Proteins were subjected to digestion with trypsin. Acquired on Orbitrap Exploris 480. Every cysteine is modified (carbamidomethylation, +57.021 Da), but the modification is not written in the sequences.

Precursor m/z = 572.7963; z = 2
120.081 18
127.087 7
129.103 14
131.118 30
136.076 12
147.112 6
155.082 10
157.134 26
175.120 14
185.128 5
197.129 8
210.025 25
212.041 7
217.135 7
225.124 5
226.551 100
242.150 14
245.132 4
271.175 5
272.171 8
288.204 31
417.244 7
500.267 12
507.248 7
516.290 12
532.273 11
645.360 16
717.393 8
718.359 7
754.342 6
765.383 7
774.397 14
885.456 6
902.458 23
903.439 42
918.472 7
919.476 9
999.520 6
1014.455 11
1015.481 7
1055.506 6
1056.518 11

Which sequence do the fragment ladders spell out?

Precursor m/z 572.7963, charge 2+, neutral mass 1143.578 Da.

y series, read from the C-terminus, beginning at water plus a proton (19.018):
y1 175.120: +156.102 = R
y2 288.204: +113.084 = L/I
y3 417.244: +129.040 = E
y4 532.273: +115.029 = D
y5 645.360: +113.087 = L/I
y6 774.397: +129.037 = E
y7 903.439: +129.042 = E
Difference between MH+ and the last y ion: 241.15 = a gap that could be L/I + Q

From these steps alone: (241.15 Da)EELDELR. Mass does not tell L from I, so L stands for either.

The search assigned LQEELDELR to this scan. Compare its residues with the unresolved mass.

- LQ: calculated 241.143, observed 241.15
Its calculated mass is 1143.577 Da, and the precursor gives 1143.578.

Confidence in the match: 99%
Peak assignments: y1 175.12, y2 288.20, y3 417.24, y4 532.27, y5 645.36, y6 774.40, y7 903.44, b2 242.15, y2-17 271.18, y8-17 1014.46, y8-18^2+ 507.25, b2-17 225.12